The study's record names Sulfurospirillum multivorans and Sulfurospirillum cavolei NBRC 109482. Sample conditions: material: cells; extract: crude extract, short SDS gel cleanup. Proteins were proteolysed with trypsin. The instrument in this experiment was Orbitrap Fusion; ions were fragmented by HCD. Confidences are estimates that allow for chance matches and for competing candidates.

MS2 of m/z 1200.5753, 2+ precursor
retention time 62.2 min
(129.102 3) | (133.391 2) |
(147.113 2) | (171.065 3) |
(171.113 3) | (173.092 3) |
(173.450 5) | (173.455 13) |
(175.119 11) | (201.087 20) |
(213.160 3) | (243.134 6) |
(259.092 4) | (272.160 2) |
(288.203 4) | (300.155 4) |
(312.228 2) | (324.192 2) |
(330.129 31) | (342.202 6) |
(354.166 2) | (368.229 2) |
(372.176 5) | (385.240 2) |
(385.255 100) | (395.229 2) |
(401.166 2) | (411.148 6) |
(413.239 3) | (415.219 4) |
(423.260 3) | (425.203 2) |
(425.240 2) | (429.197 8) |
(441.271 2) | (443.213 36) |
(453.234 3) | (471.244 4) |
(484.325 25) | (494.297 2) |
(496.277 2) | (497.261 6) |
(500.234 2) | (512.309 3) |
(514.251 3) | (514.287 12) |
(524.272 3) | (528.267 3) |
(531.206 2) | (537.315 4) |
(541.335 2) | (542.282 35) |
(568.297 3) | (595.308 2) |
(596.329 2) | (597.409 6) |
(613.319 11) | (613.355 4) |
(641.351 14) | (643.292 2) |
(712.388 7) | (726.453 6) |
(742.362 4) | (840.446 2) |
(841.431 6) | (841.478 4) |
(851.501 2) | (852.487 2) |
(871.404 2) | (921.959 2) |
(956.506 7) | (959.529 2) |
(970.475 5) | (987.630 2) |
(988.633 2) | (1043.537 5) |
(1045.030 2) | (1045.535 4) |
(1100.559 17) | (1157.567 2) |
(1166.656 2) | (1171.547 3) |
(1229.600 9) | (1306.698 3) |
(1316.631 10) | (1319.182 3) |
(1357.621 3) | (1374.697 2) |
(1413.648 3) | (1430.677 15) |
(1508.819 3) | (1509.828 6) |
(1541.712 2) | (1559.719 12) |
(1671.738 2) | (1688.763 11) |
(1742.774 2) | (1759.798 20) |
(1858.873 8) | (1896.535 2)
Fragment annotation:
175.119,y1 +R
288.203,y2 +I
385.255,y3 +P
484.325,y4 +V
597.409,y5 +I
726.453,y6 +E
841.478,y7 +D
956.506,y8 +D
1043.537,y9 +S
1100.559,y10 +G
1229.600,y11 +E
1316.631,y12 +S
1430.677,y13 +N
1559.719,y14 +E
1688.763,y15 +E
1759.798,y16 +A
1858.873,y17 +V
201.087,b2 +AE
330.129,b3 +E
443.213,b4 +L
542.282,b5 +V
641.351,b6 +V
712.388,b7 +A
841.431,b8 +E
970.475,b9 +E
1171.547,b11 +NS
1357.621,b13 +EG
368.229,y3-NH3
1413.648,y13-NH3
1541.712,y14-H2O
1671.738,y15-NH3
1742.774,y16-NH3
871.404,y16-H2O++
425.203,b4-H2O
524.272,b5-H2O
173.092,a2
415.219,a4
514.287,a5
613.355,a6
171.113,internal VA
213.160,internal LV
243.134,internal EL
259.092,internal EE
300.155,internal VAE
312.228,internal LVV
324.192,internal ELV-H2O
342.202,internal ELV
354.166,internal EEL-H2O
372.176,internal EEL
429.197,internal VAEE
441.271,internal ELVV
471.244,internal EELV
Peptide: AEELVVAEENSEGSDDEIVPIR
Certainty: near certain, 99%
Close rivals: -
Calculated mass: 2399.1340 Da; Mass error: +0.9 ppm; Share of listed intensity explained: 78%; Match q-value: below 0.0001; Protein: Ribosome hibernation promoting factor (SMUL_1089, A0AA86DZ36); Species: Sulfurospirillum multivorans; Order taken from the database: A1-E2